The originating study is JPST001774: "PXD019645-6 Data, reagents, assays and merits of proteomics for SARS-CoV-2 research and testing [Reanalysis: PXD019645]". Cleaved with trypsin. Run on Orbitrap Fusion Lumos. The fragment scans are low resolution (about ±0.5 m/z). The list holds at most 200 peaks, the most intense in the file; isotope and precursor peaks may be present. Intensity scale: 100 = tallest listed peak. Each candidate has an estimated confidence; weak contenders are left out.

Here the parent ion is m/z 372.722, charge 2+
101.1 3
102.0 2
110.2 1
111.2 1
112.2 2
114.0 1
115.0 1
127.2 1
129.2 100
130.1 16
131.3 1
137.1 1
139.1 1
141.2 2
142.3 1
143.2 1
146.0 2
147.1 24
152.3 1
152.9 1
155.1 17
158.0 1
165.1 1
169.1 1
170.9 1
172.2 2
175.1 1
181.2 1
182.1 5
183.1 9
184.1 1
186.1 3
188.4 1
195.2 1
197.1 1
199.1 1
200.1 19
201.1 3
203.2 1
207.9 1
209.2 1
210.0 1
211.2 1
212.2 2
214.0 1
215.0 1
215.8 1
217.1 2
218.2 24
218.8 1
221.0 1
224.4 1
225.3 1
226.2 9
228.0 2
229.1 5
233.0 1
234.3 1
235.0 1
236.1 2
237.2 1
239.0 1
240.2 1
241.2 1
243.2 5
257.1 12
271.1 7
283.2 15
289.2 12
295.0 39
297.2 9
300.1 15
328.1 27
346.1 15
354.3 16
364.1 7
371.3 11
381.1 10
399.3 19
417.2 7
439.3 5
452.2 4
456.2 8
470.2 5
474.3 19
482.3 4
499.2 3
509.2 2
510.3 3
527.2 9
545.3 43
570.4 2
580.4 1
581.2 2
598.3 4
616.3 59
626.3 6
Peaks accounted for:
a1: 101.1
y1-H2O: 129.2
y1: 147.1
a2: 172.2
b2-H2O: 182.1
b2-NH3: 183.1
b2: 200.1
y2: 218.2
a3: 243.2
y3: 289.2
b4: 328.1
y4: 346.1
b5: 399.3
y5: 417.2
b6-NH3: 439.3
b6: 456.2
y6: 474.3
a7: 499.2
b7-NH3: 510.3
b7: 527.2
y7: 545.3
b8-NH3: 581.2
b8: 598.3
y8: 616.3
Top hit: KAAGAGAAK - confident, 99%
PTMs: none | Matched intensity: 62% | Backbone bonds with an ion: 8 of 8 | Residues whose order the peaks leave open: none